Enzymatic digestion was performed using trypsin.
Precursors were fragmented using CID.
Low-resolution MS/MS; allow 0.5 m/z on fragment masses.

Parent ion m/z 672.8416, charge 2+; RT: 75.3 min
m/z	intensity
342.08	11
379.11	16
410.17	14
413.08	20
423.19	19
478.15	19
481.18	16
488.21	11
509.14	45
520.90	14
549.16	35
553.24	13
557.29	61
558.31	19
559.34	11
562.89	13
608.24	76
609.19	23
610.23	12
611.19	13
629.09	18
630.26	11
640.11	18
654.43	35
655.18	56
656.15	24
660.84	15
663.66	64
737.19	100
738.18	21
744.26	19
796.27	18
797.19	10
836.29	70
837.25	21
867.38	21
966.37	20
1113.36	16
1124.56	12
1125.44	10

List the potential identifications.
[Gln->pyro-Glu]-QQIGVVGMAVM[Oxidation]GR (prob. 99%)

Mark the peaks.
379.11 = y3 | 410.17 = b4 | 478.15 = y4 | 481.18 = a5 | 509.14 = b5 | 549.16 = y5 | 553.24 = y11^2 | 608.24 = b6 | 609.19 = b6 M+1 | 663.66 = precursor-H2O^2 | 737.19 = y7 | 738.18 = y7 M+1 | 796.27 = b8 | 797.19 = b8 M+1 | 836.29 = y8 | 837.25 = y8 M+1 | 867.38 = b9 | 966.37 = b10 | 1113.36 = b11

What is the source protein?
6-phosphogluconate dehydrogenase, decarboxylating (gnd, P00350), residues 4 to 16.